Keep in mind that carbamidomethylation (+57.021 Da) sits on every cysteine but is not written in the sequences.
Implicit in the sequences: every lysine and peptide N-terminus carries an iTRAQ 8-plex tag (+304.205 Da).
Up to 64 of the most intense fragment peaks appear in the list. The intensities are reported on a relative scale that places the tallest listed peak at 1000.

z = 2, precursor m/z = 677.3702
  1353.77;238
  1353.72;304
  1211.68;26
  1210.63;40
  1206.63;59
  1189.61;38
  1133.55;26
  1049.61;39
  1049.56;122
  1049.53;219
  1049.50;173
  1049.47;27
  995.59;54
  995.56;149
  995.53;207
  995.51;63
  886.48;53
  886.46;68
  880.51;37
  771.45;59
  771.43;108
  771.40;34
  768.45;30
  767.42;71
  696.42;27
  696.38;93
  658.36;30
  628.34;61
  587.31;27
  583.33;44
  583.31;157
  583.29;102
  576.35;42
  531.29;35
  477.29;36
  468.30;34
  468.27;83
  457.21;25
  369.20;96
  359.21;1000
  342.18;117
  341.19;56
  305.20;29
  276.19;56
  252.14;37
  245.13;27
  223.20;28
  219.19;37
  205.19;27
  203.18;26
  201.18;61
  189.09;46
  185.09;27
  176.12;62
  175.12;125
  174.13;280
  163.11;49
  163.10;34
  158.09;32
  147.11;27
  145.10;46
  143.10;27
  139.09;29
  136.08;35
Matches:
1. YDLALDPSR - 0.99
Calculated monoisotopic mass: 1352.7243 Da
Mass error: +1.2 ppm
Share of listed intensity explained: 48%
Bond coverage: 7 of 8
Taxon: Felis catus
Peak annotations:
  1353.77;238 unknown
  1353.72;304 parent
  1211.68;26 unknown
  1210.63;40 unknown
  1206.63;59 unknown
  1189.61;38 unknown
  1133.55;26 unknown
  1049.61;39 unknown
  1049.56;122 unknown
  1049.53;219 unknown
  1049.50;173 unknown
  1049.47;27 unknown
  995.59;54 unknown
  995.56;149 unknown
  995.53;207 b6
  995.51;63 unknown
  886.48;53 unknown
  886.46;68 y8
  880.51;37 b5
  771.45;59 unknown
  771.43;108 y7
  771.40;34 unknown
  768.45;30 unknown
  767.42;71 b4
  696.42;27 unknown
  696.38;93 b3
  658.36;30 y6
  628.34;61 unknown
  587.31;27 y5
  583.33;44 unknown
  583.31;157 b2
  583.29;102 unknown
  576.35;42 unknown
  531.29;35 unknown
  477.29;36 unknown
  468.30;34 unknown
  468.27;83 b1
  457.21;25 y4-NH3
  369.20;96 unknown
  359.21;1000 y3
  342.18;117 y3-NH3
  341.19;56 y3-H2O
  305.20;29 unknown
  276.19;56 unknown
  252.14;37 unknown
  245.13;27 y2-NH3
  223.20;28 unknown
  219.19;37 unknown
  205.19;27 unknown
  203.18;26 unknown
  201.18;61 unknown
  189.09;46 unknown
  185.09;27 unknown
  176.12;62 unknown
  175.12;125 y1
  174.13;280 unknown
  163.11;49 unknown
  163.10;34 unknown
  158.09;32 y1-NH3
  147.11;27 unknown
  145.10;46 unknown
  143.10;27 unknown
  139.09;29 unknown
  136.08;35 imm(Y)

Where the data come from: The material is from Felis catus. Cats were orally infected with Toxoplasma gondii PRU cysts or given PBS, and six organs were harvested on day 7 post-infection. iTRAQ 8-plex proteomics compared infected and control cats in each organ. Experimental condition: time: 7 days post-infection. Proteins were digested with trypsin. The peptides were measured on TripleTOF 5600.